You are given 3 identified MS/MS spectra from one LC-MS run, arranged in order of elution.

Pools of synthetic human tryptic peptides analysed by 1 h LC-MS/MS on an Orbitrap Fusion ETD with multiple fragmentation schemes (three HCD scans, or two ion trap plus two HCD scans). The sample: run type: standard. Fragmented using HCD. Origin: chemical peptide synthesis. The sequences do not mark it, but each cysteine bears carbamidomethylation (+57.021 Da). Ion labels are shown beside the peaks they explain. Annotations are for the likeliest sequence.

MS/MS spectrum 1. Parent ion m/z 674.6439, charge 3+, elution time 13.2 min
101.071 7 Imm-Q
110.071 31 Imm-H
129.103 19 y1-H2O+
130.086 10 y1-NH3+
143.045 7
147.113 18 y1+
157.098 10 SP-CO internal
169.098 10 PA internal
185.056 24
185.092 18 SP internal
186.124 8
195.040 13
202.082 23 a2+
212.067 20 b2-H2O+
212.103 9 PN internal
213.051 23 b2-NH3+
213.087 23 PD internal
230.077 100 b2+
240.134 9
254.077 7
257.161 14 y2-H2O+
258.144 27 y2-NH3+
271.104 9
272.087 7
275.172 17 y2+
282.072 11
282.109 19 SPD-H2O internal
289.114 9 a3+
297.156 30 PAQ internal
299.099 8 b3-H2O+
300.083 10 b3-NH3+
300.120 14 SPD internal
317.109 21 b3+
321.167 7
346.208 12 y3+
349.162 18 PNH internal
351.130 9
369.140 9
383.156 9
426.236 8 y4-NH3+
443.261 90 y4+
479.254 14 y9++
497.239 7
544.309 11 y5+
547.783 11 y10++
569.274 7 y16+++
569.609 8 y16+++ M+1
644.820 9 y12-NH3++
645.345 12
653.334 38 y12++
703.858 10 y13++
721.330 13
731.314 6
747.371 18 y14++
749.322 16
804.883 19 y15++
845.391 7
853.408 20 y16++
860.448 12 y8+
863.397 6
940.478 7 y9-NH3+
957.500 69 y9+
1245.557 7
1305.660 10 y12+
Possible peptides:
  DNSPDSTPNHPSQTTPAQK: 0.99

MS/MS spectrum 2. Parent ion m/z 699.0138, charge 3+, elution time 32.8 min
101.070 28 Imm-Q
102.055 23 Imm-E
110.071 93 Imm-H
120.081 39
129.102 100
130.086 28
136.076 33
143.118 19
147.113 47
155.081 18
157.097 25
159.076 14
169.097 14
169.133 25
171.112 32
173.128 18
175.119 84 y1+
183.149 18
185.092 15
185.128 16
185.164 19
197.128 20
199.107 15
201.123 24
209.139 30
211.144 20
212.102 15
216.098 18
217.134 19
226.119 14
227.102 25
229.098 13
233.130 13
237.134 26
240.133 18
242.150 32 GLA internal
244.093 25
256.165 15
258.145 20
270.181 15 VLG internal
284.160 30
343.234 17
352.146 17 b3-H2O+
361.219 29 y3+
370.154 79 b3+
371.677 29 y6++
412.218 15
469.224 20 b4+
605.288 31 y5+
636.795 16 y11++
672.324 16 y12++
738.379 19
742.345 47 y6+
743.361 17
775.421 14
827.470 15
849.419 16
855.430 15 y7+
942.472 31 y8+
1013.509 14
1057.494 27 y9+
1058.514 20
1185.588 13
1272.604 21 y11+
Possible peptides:
  TMHVLGLASQDSLHEDSVR: 0.99

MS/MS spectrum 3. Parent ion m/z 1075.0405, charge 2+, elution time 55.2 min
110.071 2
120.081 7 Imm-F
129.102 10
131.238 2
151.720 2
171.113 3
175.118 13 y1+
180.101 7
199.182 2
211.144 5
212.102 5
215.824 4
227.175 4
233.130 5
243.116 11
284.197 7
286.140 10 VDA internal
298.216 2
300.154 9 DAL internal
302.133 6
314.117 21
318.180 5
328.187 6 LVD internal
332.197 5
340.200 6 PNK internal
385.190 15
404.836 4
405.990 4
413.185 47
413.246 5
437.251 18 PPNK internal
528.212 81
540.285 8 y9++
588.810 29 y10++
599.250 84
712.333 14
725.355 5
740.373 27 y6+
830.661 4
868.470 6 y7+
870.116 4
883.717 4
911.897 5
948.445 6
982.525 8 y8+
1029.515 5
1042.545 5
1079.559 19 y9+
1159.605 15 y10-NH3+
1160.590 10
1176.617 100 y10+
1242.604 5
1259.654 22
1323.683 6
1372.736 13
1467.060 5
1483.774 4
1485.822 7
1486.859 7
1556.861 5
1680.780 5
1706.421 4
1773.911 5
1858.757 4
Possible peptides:
  CGLVDALLMPPNKPYSFAR: 0.90